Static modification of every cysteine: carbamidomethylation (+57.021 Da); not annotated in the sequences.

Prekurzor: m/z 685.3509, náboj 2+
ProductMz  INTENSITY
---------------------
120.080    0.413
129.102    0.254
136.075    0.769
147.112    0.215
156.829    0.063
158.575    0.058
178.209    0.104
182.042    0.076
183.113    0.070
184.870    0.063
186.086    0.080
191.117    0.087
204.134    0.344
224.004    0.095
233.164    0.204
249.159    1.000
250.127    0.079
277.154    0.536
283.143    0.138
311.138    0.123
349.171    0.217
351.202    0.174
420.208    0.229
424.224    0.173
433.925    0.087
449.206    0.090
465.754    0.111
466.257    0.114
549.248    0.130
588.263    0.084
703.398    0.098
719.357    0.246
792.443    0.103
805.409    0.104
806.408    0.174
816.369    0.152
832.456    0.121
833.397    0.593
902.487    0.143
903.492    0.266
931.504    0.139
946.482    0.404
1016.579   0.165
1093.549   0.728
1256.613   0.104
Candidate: IYFLNGIEASDK
How sure: secure
Alternative assignments: none in contention
Precursor mass error: -3.9 ppm
Explained intensity: 66%
From protein: TPR repeat-containing protein (Fjoh_0488, A5FMN9)
Protein's organism: Flavobacterium johnsoniae
Order taken from the database: G6-I7, S10-D11
Marked peaks: y1 147.112 | y3 349.171 | y4 420.208 | y5 549.248 | y7 719.357 | y8 833.397 | y9 946.482 | y10 1093.549 | y11 1256.613 | b2 277.154 | b3 424.224 | y1-H2O 129.102 | y8-NH3 816.369 | a2 249.159 | int. YF-CO 283.143 | int. YF 311.138 | Imm-F 120.080 | Imm-Y 136.075

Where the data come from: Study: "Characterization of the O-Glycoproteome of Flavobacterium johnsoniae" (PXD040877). Sample from Flavobacterium johnsoniae UW101. Sample details: strain: UW101; extract: SDS-PAGE gel bands, trypsin digest. The peptides result from digestion with trypsin. Spectra from Orbitrap Fusion Lumos.